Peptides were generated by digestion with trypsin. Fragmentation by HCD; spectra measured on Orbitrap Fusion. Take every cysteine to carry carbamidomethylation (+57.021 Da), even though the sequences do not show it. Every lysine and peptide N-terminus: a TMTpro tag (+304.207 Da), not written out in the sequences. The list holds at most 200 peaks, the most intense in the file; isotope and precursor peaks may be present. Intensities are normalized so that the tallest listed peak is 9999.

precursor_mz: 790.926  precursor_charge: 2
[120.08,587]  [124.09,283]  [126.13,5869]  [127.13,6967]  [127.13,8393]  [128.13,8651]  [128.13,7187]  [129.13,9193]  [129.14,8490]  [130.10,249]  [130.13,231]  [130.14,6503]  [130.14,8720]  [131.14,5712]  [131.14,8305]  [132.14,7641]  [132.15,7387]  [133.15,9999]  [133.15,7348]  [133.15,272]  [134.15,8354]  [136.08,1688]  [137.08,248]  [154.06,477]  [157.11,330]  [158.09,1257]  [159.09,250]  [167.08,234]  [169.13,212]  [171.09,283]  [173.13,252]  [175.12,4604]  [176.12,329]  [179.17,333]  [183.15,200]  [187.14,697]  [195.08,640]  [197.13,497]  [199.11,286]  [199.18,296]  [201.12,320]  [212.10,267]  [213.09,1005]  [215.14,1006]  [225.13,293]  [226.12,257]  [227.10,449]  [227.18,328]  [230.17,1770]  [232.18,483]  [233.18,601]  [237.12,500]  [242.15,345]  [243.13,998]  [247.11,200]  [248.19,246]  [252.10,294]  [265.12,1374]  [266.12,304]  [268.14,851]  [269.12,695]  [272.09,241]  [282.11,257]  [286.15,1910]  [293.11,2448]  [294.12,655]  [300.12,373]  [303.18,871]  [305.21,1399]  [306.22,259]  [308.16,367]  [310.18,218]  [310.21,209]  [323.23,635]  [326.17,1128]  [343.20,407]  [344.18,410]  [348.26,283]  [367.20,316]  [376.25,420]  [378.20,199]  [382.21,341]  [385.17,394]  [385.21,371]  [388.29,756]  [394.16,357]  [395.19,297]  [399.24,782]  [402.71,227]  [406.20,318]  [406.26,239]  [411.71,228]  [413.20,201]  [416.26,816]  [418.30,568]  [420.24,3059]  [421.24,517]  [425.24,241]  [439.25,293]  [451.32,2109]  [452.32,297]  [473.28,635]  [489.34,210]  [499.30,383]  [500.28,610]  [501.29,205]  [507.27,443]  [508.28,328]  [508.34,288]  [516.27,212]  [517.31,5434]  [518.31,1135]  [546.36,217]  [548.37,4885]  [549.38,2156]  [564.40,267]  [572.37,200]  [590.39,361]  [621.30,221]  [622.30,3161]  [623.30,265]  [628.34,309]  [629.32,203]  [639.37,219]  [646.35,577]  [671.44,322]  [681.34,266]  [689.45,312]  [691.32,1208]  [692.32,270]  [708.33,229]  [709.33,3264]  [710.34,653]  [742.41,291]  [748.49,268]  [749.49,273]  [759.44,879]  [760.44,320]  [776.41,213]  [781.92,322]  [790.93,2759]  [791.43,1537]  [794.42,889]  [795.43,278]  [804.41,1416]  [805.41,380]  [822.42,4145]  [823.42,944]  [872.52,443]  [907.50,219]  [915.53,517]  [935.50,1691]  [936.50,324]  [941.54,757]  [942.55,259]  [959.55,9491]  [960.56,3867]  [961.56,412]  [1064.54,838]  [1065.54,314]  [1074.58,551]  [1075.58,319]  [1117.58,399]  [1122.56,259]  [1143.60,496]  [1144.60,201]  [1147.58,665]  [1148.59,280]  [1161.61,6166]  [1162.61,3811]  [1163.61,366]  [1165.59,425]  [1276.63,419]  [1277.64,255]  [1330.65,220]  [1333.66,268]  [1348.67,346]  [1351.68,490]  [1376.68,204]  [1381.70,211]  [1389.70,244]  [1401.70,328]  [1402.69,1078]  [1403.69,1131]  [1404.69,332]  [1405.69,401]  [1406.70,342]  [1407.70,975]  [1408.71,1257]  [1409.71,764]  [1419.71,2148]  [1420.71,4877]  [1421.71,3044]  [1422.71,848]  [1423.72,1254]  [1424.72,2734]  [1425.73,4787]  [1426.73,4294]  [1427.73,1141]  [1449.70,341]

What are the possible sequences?
DSDSILETLQR
Certainty: 0.99

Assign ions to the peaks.
reporter ion at 126.13; reporter ion at 127.13; reporter ion at 127.13; reporter ion at 128.13; reporter ion at 128.13; reporter ion at 129.13; reporter ion at 129.14; reporter ion at 130.13; reporter ion at 130.14; reporter ion at 130.14; reporter ion at 131.14; reporter ion at 131.14; reporter ion at 132.14; reporter ion at 132.15; reporter ion at 133.15; reporter ion at 133.15; reporter ion at 133.15; reporter ion at 134.15; y1-H2O at 157.11; y1-NH3 at 158.09; internal-SI-CO at 173.13; y1 at 175.12; y1 isotope at 176.12; internal-TL-CO at 187.14; internal-TL-H2O at 197.13; internal-IL-CO at 199.18; internal-SI at 201.12; internal-TL at 215.14; internal-IL at 227.18; internal-LQ at 242.15; internal-LE at 243.13; y2-NH3 at 286.15; y2 at 303.18; whole tag at 305.21; whole tag isotope at 306.22; internal-LET-H2O at 326.17; internal-TLQ at 343.20; internal-LET at 344.18; y3-NH3 at 399.24; y3 at 416.26; b1 at 420.24; b1 isotope at 421.24; y4-H2O at 499.30; y4-NH3 at 500.28; y4-NH3 isotope at 501.29; b2 at 507.27; y4 at 517.31; y4 isotope at 518.31; b3 at 622.30; b3 isotope at 623.30; y5-H2O at 628.34; y5-NH3 at 629.32; y5 at 646.35; a4 at 681.34; b4-H2O at 691.32; b4-H2O isotope at 692.32; b4 at 709.33; b4 isotope at 710.34; y6-NH3 at 742.41; y6 at 759.44; y6 isotope at 760.44; precursor-H2O 2+ at 781.92; precursor 2+ at 790.93; precursor 2+ isotope at 791.43; a5 at 794.42; a5 isotope at 795.43; b5-H2O at 804.41; b5-H2O isotope at 805.41; b5 at 822.42; b5 isotope at 823.42; y7 at 872.52; a6 at 907.50; b6 at 935.50; b6 isotope at 936.50; y8-H2O at 941.54; y8-H2O isotope at 942.55; y8 at 959.55; y8 isotope at 960.56; y8 2nd isotope at 961.56; b7 at 1064.54; b7 isotope at 1065.54; y9 at 1074.58; y9 isotope at 1075.58; y10-H2O at 1143.60; y10-H2O isotope at 1144.60; b8-H2O at 1147.58; b8-H2O isotope at 1148.59; y10 at 1161.61; y10 isotope at 1162.61; y10 2nd isotope at 1163.61; b8 at 1165.59; b10-NH3 at 1389.70

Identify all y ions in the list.
y1, y2, y3, y4, y5, y6, y7, y8, y9 and y10.

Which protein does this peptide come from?
NADH dehydrogenase [ubiquinone] flavoprotein 2, mitochondrial (Ndufv2, P19234), residues 143 to 153.

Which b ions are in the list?
b1, b2, b3, b4, b5, b6, b7 and b8.

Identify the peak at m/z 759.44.
The ion y6 gives the peak at m/z 759.44; it corresponds to the last 6 residues (LETLQR), charge 1+.